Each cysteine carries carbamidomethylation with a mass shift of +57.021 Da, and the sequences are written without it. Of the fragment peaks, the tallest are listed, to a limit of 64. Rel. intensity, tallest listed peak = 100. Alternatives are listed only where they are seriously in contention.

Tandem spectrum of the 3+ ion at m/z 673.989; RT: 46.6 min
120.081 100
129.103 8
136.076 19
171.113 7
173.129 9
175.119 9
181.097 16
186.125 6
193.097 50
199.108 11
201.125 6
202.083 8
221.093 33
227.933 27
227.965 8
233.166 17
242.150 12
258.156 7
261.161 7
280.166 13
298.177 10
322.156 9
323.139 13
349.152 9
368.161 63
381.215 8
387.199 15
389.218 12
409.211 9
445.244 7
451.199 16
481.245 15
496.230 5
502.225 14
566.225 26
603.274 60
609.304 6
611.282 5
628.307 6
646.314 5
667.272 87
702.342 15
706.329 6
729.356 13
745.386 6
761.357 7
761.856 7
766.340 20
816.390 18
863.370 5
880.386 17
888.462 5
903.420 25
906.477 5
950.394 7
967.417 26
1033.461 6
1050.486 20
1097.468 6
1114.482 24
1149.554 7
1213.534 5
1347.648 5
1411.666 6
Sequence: GYFIQPTVFSNVTDEM(ox)R
Confidence: 99%
Modifications: oxidation on M16; Calculated mass: 2018.9408 Da; Matched intensity: 87%; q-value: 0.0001; Neutral mass: 2018.945 Da
Peaks accounted for: y1 175.119; y2 322.156; y3 451.199; y4 566.225; y5 667.272; y6 766.340; y7 880.386; y8 967.417; y9 1114.482; y12 1411.666; y12^2+ 706.329; b2 221.093; b3 368.161; b4 481.245; b5 609.304; b8 906.477; y2-CH4SO 258.156; y3-CH4SO 387.199; y4-CH4SO 502.225; y5-CH4SO 603.274; y6-CH4SO 702.342; y7-CH4SO 816.390; y8-CH4SO 903.420; y8-NH3 950.394; y9-CH4SO 1050.486; y9-NH3 1097.468; y10-CH4SO 1149.554; y12-CH4SO 1347.648; y13-H2O^2+ 761.357; b8-H2O 888.462; a2 193.097; int PT-CO 171.113; int TV-CO 173.129; int PT-H2O 181.097; int PT 199.108; int TV 201.125; int SN 202.083; int FI-CO 233.166; int IQ 242.150; int FI 261.161; int PTV-H2O 280.166; int PTV 298.177; int FSN 349.152; int FIQ 389.218; int PTVF 445.244; immonium F 120.081; immonium Y 136.076; y13-H2O^2+ M+1 761.856

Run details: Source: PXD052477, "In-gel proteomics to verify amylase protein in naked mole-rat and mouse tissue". The study covers Mus musculus and Heterocephalus glaber. Sample details: extract: in-gel tryptic digest. The enzyme used for digestion was trypsin. Mass spectrometer Orbitrap Exploris 480, fragmentation HCD.